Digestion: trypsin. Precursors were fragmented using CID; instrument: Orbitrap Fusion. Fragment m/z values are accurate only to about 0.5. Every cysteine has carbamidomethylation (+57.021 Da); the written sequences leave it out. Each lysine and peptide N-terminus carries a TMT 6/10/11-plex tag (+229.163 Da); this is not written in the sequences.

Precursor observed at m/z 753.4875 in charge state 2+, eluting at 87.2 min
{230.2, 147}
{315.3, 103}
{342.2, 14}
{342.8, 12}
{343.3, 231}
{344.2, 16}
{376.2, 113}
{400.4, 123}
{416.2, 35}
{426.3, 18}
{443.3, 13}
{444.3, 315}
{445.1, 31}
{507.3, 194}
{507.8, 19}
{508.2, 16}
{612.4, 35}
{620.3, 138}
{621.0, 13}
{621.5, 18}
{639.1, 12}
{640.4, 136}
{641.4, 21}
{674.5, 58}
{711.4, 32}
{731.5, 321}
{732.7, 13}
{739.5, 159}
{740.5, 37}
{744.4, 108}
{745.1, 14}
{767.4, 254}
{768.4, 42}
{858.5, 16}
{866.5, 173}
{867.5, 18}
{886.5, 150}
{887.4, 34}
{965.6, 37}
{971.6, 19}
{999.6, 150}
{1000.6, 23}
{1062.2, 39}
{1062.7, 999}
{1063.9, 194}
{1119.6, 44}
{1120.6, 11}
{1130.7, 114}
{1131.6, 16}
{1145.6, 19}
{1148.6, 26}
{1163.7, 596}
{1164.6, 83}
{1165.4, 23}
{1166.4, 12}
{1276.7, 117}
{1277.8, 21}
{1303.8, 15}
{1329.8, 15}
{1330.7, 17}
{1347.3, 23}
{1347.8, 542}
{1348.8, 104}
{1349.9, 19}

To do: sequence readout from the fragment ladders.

At charge 2+, a precursor m/z of 753.4875 gives a neutral mass of 1504.960 Da.

Reading from the C-terminal end, the y series starts at water plus a proton (19.018):
y1 376.2: +357.2 = K(+229.16)
y2 507.3: +131.1 = M
y3 620.3: +113.0 = L/I
y4 767.4: +147.1 = F
y5 866.5: +99.1 = V
y6 965.6: +99.1 = V
y7 1062.7: +97.1 = P
y8 1163.7: +101.0 = T
Remainder from the last y ion to MH+: 342.3 = L/I with the terminal +229.16

b series | from N-terminus | start H+ (1.007):
b1 343.3: +342.3 = L/I with the terminal +229.16
b2 444.3: +101.0 = T
b4 640.4: +196.1 = a gap (could be P + V, in either order)
b5 739.5: +99.1 = V
b6 886.5: +147.0 = F
b7 999.6: +113.1 = L/I
b8 1130.7: +131.1 = M
(MH+ - H2O) less the final b ion: 357.3 = K(+229.16)

For the matched peptide, ITPVVFIMK, the calculated mass is 1504.946 Da. The steps do not tell L from I, so the letters chosen there are not shown by the ladders.

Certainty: secure, 99%
Fragment assignments: 1062.7 -> y7; 1163.7 -> y8; 444.3 -> b2; 767.4 -> y4; 343.3 -> b1; 1063.9 -> y7 iso1; 507.3 -> y2; 866.5 -> y5; 739.5 -> b5; 886.5 -> b6; 999.6 -> b7; 620.3 -> y3; 640.4 -> b4; 1130.7 -> b8; 376.2 -> y1; 744.4 -> prec-18(2+); 315.3 -> a1; 1164.6 -> y8 iso1; 768.4 -> y4 iso1; 740.5 -> b5 iso1; 965.6 -> y6; 612.4 -> a4; 416.2 -> a2; 887.4 -> b6 iso1; 711.4 -> a5; 445.1 -> b2 iso1; 1000.6 -> b7 iso1; 641.4 -> b4 iso1; 426.3 -> b2-18; 867.5 -> y5 iso1; 1131.6 -> b8 iso1